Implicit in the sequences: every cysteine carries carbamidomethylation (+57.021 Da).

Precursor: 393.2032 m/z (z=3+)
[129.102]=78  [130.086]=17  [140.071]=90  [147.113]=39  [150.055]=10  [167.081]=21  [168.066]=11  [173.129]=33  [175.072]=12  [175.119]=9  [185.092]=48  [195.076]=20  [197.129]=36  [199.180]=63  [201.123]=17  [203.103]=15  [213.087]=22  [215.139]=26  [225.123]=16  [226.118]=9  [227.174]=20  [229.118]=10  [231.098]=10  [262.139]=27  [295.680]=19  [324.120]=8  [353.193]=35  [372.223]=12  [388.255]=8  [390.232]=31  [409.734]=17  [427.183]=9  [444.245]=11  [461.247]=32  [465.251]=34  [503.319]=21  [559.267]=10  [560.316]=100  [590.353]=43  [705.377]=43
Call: ETELDSLKDK
Estimated probability: 0.99
Other candidates: none
Mods: none | Molecular formula: C49H84N12O21 | Monoisotopic mass: 1176.5874 Da | Cleavages seen: 8 of 9 | Observed mass: 1176.588 Da
Peaks accounted for: 147.113 -> y1+, 262.139 -> y2+, 390.232 -> y3+, 503.319 -> y4+, 590.353 -> y5+, 295.680 -> y5++, 705.377 -> y6+, 353.193 -> y6++, 409.734 -> y7++, 231.098 -> b2+, 129.102 -> y1-H2O+, 130.086 -> y1-NH3+, 372.223 -> y3-H2O+, 465.251 -> y8-H2O++, 213.087 -> b2-H2O+, 203.103 -> a2+, 444.245 -> internal-DSLK

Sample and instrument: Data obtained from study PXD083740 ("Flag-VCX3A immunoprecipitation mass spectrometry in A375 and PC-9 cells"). Species: Homo sapiens. Experimental condition: material: nuclear extract; genotype: doxycycline-inducible 3xFlag-VCX3A; extract: anti-Flag immunoprecipitate. Digestion: trypsin. Fragmentation by HCD; spectra measured on Q Exactive HF.